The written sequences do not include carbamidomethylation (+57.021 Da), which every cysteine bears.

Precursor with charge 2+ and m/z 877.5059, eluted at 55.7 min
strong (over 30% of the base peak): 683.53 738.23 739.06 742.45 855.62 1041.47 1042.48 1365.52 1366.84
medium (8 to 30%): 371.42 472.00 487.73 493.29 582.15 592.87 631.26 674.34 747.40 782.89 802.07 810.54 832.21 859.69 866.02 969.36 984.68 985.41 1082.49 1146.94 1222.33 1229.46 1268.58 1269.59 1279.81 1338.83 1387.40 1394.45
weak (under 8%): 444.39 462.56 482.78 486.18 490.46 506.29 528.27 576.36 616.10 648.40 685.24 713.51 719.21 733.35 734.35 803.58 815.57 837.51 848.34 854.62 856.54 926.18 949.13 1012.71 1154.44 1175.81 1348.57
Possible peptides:
* FIQPNIGELPTALKGR (firm, 99%)
Mods: none; Chemical formula: C80H132N22O22; Precursor mass error: +4.9 ppm; Intensity explained: 47%; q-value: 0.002; From protein: Cytoskeleton-associated protein 5 (CKAP5, Q14008); Taxon: Homo sapiens; Residues the ladder does not order: F1-I2, P10-R16
Peak labels: 486.18 -> b4, 582.15 -> b5-H2O, 674.34 -> y13-H2O++, 683.53 -> y13++, 685.24 -> a6, 713.51 -> b6, 742.45 -> y7, 747.40 -> y14++, 837.51 -> y8-H2O, 855.62 -> y8, 856.54 -> y8 iso1, 984.68 -> y9, 1012.71 -> b9, 1041.47 -> y10, 1042.48 -> y10 iso1, 1154.44 -> y11, 1268.58 -> y12, 1269.59 -> y12 iso1, 1348.57 -> y13-NH3, 1365.52 -> y13

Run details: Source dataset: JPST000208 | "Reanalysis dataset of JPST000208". Species: Homo sapiens. The sample: material: cultured cells; health: colorectal cancer; mixed cell lines: SW480 (non-metastatic) and SW620 (metastatic). The proteins underwent trypsin digestion. Measured on LTQ Orbitrap Velos. Fragment m/z values are accurate only to about 0.5.